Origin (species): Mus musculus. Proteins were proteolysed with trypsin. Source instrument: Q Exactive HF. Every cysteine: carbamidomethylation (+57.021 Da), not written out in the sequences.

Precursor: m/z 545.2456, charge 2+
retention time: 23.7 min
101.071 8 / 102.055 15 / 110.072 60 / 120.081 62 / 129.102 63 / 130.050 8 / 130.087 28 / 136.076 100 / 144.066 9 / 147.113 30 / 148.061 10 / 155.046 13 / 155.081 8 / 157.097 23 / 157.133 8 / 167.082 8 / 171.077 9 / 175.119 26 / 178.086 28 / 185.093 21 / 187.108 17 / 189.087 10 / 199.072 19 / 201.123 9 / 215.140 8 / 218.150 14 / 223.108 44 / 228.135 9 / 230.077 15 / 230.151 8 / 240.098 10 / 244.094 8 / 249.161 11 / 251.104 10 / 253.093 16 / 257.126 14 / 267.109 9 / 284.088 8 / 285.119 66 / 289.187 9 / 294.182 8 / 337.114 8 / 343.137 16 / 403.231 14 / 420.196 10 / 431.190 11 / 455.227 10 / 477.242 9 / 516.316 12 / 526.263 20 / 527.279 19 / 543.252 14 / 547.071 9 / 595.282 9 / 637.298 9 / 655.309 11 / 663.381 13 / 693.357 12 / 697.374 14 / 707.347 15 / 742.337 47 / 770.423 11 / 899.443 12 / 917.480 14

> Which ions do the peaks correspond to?
immonium Y at 136.076 | y2 at 285.119 | immonium H at 110.072 | y7 at 742.337 | a2 at 223.108 | y5 at 526.263 | immonium E at 102.055 | y6 at 655.309 | y4 at 455.227 | y8++ at 420.196 | y1 at 148.061 | b2 at 251.104 | y2-H2O at 267.109 | y6-H2O at 637.298 | y1-H2O at 130.050

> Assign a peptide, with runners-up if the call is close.
YSPSEAGLHE
Est. probability: 99%
Competing matches: nothing close